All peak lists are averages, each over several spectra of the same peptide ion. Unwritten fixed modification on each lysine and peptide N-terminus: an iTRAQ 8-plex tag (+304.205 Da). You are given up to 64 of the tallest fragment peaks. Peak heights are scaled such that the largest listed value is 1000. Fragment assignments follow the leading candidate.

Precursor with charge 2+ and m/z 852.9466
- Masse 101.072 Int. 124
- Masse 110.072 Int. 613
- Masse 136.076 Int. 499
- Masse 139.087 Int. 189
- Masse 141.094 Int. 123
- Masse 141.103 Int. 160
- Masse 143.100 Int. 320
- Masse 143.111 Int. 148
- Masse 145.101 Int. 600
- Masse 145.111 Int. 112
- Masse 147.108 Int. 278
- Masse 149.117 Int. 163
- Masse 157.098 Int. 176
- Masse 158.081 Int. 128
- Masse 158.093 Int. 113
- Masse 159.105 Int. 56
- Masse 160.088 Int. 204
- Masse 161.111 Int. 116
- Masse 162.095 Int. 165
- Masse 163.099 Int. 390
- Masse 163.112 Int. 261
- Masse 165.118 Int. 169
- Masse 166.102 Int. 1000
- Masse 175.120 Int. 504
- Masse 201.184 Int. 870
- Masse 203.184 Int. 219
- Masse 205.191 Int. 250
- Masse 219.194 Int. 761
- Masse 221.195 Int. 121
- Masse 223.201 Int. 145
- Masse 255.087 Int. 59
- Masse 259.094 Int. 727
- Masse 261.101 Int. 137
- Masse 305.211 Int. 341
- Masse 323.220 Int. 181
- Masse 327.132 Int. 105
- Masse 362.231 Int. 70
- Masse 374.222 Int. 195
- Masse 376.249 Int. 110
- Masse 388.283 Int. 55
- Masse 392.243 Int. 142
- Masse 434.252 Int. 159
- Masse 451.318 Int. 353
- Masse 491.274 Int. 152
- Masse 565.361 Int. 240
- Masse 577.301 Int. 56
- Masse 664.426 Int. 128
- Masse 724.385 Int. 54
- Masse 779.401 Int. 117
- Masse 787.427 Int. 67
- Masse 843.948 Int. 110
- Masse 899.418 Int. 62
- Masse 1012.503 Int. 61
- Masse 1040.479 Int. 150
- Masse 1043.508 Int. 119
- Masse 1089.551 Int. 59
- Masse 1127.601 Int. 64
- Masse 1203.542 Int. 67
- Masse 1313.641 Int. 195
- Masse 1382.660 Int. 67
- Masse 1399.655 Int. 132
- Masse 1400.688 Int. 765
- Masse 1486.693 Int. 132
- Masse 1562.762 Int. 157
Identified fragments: immonium Q at 101.072, immonium Y at 136.076, y1-NH3 at 158.093, y1 at 175.120, intact tag at 305.211, b1 at 392.243, y6 at 779.401, p-H2O++ at 843.948, y8 at 1043.508, b8 at 1089.551, y12 at 1313.641
Candidate: SGGGVTYYLEQAR (confidence 0.90)
Modifications: only the fixed ones | Molecular formula: C68[13C]7H117N20[15N]O24 | Bonds covered: 5 of 12 | Order taken from the database: G2-V5, T6-Y7, L9-A12

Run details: Organism: Escherichia coli. Fragmentation type: HCD.